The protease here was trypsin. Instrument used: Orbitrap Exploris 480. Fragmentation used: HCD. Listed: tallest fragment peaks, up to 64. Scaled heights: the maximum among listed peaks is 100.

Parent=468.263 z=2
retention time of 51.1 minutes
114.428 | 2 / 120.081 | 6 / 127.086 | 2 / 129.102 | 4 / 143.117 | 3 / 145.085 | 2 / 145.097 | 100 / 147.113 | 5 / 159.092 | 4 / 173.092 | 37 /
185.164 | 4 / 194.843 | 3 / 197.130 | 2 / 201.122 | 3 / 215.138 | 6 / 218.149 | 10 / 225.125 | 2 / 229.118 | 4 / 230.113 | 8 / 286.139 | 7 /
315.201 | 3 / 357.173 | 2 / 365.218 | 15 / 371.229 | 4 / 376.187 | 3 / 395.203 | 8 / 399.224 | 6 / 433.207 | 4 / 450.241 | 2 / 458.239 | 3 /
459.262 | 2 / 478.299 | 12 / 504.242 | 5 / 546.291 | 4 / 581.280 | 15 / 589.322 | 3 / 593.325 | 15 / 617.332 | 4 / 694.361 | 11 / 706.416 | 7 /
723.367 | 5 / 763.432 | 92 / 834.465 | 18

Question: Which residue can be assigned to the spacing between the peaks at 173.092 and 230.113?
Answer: Gap of 57.021 observed, consistent with residue mass 57.021 for glycine (G).

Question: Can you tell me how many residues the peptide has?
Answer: It has 9 residues.

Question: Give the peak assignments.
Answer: 147.113 (y1), 218.149 (y2), 365.218 (y3), 478.299 (y4), 593.325 (y5), 706.416 (y6), 763.432 (y7), 834.465 (y8), 173.092 (b2), 230.113 (b3), 129.102 (y1-18), 201.122 (y2-17), 145.097 (a2), 459.262 (precursor-18(2+)), 229.118 (internal LD), 286.139 (internal GLD), 357.173 (internal AGLD), 376.187 (internal DIF), 399.224 (internal GLDI), 120.081 (immonium F)

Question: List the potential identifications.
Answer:
  TAGLDIFAK (99%)